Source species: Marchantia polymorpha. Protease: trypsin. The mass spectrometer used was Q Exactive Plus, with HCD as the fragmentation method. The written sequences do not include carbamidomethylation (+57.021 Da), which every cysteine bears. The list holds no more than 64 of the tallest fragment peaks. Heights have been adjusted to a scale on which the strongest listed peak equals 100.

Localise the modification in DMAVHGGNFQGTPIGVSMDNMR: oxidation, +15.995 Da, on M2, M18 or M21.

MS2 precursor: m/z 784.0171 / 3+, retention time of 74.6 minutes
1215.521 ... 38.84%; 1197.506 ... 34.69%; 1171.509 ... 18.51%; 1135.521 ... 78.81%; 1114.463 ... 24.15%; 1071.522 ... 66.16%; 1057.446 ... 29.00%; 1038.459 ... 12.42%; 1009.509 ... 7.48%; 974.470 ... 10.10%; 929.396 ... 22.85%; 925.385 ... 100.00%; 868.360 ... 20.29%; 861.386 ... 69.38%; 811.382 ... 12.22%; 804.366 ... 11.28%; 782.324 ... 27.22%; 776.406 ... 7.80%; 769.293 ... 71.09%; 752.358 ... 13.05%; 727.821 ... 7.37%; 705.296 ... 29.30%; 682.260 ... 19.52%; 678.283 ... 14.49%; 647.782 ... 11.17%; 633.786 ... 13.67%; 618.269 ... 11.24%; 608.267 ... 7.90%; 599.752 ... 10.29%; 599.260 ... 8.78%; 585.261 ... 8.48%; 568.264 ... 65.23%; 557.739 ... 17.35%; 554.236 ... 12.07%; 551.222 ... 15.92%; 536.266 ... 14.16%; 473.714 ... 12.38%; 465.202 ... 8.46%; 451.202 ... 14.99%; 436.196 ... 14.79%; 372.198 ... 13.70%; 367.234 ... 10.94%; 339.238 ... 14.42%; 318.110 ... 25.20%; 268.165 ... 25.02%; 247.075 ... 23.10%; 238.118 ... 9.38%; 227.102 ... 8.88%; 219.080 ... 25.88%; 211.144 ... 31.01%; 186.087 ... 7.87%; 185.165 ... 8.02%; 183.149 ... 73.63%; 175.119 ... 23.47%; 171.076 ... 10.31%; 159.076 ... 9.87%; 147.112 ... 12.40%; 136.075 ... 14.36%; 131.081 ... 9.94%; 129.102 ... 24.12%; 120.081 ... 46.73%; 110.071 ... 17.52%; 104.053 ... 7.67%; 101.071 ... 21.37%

The ion evidence from y3 at 436.196 and y4 at 551.222 matches a modified M21 and not a modification on M18. On the basis of y6 at 769.293, y8 at 925.385 and y10 at 1135.521, the site that fits is M21, not M2. Localized to M21: DMAVHGGNFQGTPIGVSMDNM(ox)R.

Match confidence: very strong
Peak identities: [(101.071, "Imm-Q"), (104.053, "Imm-M"), (110.071, "Imm-H"), (120.081, "Imm-F"), (131.081, "int(GT-CO)"), (159.076, "int(GT)"), (175.119, "y1"), (183.149, "int(PI-CO)"), (186.087, "int(QG)"), (211.144, "int(PI)"), (219.080, "a2"), (247.075, "b2"), (268.165, "int(PIG)"), (318.110, "b3"), (367.234, "int(PIGV)"), (372.198, "y3-CH4SO"), (436.196, "y3"), (465.202, "b9++"), (536.266, "y10-CH4SO++"), (551.222, "y4"), (554.236, "b5"), (557.739, "b11++"), (568.264, "y10++"), (599.260, "b12-H2O++"), (599.752, "b12-NH3++"), (608.267, "b12++"), (618.269, "y5-CH4SO"), (647.782, "b13-H2O++"), (682.260, "y5"), (705.296, "y6-CH4SO"), (769.293, "y6"), (782.324, "b8"), (804.366, "y7-CH4SO"), (861.386, "y16-H2O++"), (868.360, "y7"), (925.385, "y8"), (929.396, "b9"), (974.470, "y9-CH4SO"), (1038.459, "y9"), (1057.446, "b10"), (1071.522, "y10-CH4SO"), (1114.463, "b11"), (1135.521, "y10"), (1197.506, "b12-H2O"), (1215.521, "b12")]